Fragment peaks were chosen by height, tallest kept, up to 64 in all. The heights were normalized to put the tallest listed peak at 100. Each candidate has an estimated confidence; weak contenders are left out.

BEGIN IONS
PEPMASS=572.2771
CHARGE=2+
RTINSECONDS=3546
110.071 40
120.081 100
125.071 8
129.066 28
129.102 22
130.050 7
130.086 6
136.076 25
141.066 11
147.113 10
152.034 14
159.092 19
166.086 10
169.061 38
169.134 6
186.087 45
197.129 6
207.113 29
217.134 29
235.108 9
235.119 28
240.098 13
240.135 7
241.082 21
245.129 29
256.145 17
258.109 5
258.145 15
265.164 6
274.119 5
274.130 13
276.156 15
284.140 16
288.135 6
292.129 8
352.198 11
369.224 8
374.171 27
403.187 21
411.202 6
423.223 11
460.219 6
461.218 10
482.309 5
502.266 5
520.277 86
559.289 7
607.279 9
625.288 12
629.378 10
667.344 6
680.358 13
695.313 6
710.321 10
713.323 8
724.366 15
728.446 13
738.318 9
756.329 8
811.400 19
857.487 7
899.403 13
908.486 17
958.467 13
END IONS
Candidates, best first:
1. GQFSGFPFEK: 0.99
Mods: none | Chemical formula: C55H74N12O15 | Calculated monoisotopic mass: 1142.5397 Da | Error: -0.0 ppm | Explained intensity: 42% | Cleavages seen: 8 of 9 | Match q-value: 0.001 | Protein match: Protein DEK (DEK, P35659) | Stretches of unproven order: G1-Q2
Annotation: 147.113: y1; 276.156: y2; 423.223: y3; 520.277: y4; 667.344: y5; 724.366: y6; 811.400: y7; 958.467: y8; 186.087: b2; 129.102: y1-18; 130.086: y1-17; 258.145: y2-18; 502.266: y4-18; 169.061: b2-17; 274.119: int. FSG-18; 292.129: int. FSG; 374.171: int. PFE; 120.081: imm. F

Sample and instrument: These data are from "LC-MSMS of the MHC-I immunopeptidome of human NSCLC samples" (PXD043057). This sample is of Homo sapiens origin. The sample: material: lung tumor tissue; clinical group: non-small cell lung carcinoma; extract: MHC class I immunoprecipitation (W6/32), eluted peptides. The peptides under study were measured in the absence of a protease digestion step. The mass spectrometer used for acquisition was orbitrap.